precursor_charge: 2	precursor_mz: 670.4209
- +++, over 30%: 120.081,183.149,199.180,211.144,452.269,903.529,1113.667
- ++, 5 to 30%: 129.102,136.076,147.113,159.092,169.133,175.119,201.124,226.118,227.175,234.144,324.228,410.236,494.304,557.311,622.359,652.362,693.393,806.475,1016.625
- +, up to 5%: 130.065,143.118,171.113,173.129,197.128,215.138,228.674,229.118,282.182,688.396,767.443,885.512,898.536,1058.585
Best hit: ILPLPLAQFLSK (0.99)
Modified residues: none; Chemical formula: C66H110N14O15; Share of listed intensity explained: 81%; Bond coverage: 8 of 11; Neutral mass: 1338.827 Da; Order not shown by the fragments: Q8-L10
Interpreted peaks: 120.08 = imm F, 129.10 = y1-H2O, 147.11 = y1, 173.13 = int LS-CO, 183.15 = int LP-CO, 199.18 = a2, 201.12 = int LS, 211.14 = int LP, 227.18 = b2, 234.14 = y2, 282.18 = int PLA, 324.23 = b3, 452.27 = y8++, 557.31 = int PLAQF, 622.36 = y5, 693.39 = y6, 806.48 = y7, 885.51 = y8-H2O, 903.53 = y8, 1113.67 = y10

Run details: The protease used was trypsin. MS2 spectra: HCD, acquired on Q Exactive HF.